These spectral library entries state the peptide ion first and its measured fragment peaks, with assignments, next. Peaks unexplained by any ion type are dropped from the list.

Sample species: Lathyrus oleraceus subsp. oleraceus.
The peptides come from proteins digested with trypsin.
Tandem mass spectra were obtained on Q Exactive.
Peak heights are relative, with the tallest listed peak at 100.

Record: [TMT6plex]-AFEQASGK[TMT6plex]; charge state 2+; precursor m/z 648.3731
120.0808	4	imm. F
230.1701	100	intact tag
273.2121	24	a1
301.2071	36	b1
376.2751	13	y1
405.1770	3	int. FEQ
420.2808	10	a2
433.2972	14	y2
448.2748	16	b2
520.3288	24	y3
549.3232	14	a3
577.3179	29	b3
591.3656	21	y4
677.3822	10	a4
701.4123	3	y5-H2O
702.4012	8	y5-NH3
705.3760	27	b4
719.4244	11	y5
748.4191	4	a5
776.4143	13	b5
848.4664	10	y6
863.4453	6	b6
920.4714	3	b7
995.5385	11	y7
1295.7355	65	precursor
Reliability: 0.99

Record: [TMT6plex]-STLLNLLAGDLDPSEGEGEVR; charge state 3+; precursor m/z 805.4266
157.1335	2	int. LA-CO
158.0922	2	y1-NH3
167.0815	2	int. PS-H2O
175.1190	10	y1
185.0918	3	int. PS
185.1283	2	int. LA
187.0713	4	int. EG
201.1232	4	int. DL-CO
213.0867	2	int. DP
228.1340	5	int. LN
229.1183	4	int. DL
230.1702	13	intact tag
244.0930	6	int. AGD
257.1608	2	y2-NH3
274.1872	14	y2
317.2017	4	b1
400.2397	2	b2-H2O
418.2500	11	b2
460.2516	11	y4
500.1979	2	int. PSEGE
503.3411	5	a3
531.3340	34	b3
616.4227	2	a4
644.4172	33	b4
646.3159	14	y6
730.4652	6	a5
758.4606	100	b5
775.3592	4	y7
843.5500	5	a6
862.3915	7	y8
871.5455	30	b6
941.4340	5	y9-H2O
959.4427	68	y9
984.6270	5	b7
1074.4674	3	y10
1227.7059	2	b10
Reliability: 0.99

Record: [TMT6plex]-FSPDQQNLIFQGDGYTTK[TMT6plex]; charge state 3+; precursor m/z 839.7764
120.0810	41	imm. F
136.0757	16	imm. Y
200.1391	4	int. NL-CO
213.0869	8	int. PD
228.1344	5	int. NL
230.1702	79	intact tag
243.1087	10	int. QN
244.0923	6	int. DQ
257.1240	4	int. QQ
276.1340	11	int. FQ
333.1556	5	int. FQG
341.1446	7	int. PDQ
349.2437	8	a1
376.2756	50	y1
377.2387	23	b1
436.2755	7	a2
446.2604	5	b2-H2O
464.2707	86	b2
477.3237	43	y2
578.3720	57	y3
583.2465	5	int. PDQQN
676.3501	100	b4
741.4320	12	y4
776.4142	5	a5
798.4553	42	y5
804.4086	78	b5
913.4836	13	y6
932.4706	20	b6
970.5038	41	y7
1018.5124	7	y16-H2O++
1029.4860	16	b7-NH3
1046.5125	42	b7
1098.5627	4	y8
1131.6003	11	a8
1159.5995	40	b8
1245.6342	15	y9
Reliability: 0.99

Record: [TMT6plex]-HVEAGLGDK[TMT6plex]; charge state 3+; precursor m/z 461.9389
110.0716	11	imm. H
184.1182	3	b1++
230.1701	100	intact tag
333.6918	9	b4++
339.2339	10	a1
362.2020	6	b5++
367.2286	68	b1
376.2755	69	y1
438.3034	4	a2
466.2987	22	b2
473.2910	7	y2-H2O
491.2989	4	y2
548.3237	53	y3
567.3447	4	a3
595.3396	42	b3
661.4085	3	y4
666.3766	10	b4
723.4011	18	b5
Reliability: 0.99